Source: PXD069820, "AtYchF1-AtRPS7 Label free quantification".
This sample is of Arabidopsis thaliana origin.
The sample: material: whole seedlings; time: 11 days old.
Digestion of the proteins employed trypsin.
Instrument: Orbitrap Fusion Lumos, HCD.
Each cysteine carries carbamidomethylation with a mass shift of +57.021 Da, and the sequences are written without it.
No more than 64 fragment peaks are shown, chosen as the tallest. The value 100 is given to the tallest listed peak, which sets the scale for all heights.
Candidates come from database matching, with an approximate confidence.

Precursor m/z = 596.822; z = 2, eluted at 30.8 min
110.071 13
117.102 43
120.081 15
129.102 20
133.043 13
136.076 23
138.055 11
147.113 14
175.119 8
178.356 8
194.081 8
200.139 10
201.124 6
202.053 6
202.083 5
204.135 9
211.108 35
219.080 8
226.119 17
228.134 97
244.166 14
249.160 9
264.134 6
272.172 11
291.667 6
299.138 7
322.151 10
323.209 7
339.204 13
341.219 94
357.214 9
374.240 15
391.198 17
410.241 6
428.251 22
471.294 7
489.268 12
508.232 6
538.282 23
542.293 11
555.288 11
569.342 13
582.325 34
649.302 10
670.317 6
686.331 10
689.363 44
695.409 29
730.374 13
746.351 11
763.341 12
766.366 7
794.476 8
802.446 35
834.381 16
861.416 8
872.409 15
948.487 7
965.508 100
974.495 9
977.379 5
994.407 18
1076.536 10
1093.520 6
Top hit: VQYIFNSPPK [almost certain]
Mods: none
Molecular formula: C57H85N13O15
Calculated monoisotopic mass: 1191.6288 Da
Bonds covered: 8 of 9
Precursor neutral mass: 1191.629 Da
Fragment annotation:
147.113	y1
244.166	y2
341.219	y3
428.251	y4
542.293	y5
689.363	y6
802.446	y7
965.508	y8
228.134	b2
391.198	b3
129.102	y1-18
323.209	y3-18
410.241	y4-18
948.487	y8-17
1076.536	y9-17
538.282	y9-18^2
211.108	b2-17
200.139	a2
202.083	internal-NS
120.081	immonium F
136.076	immonium Y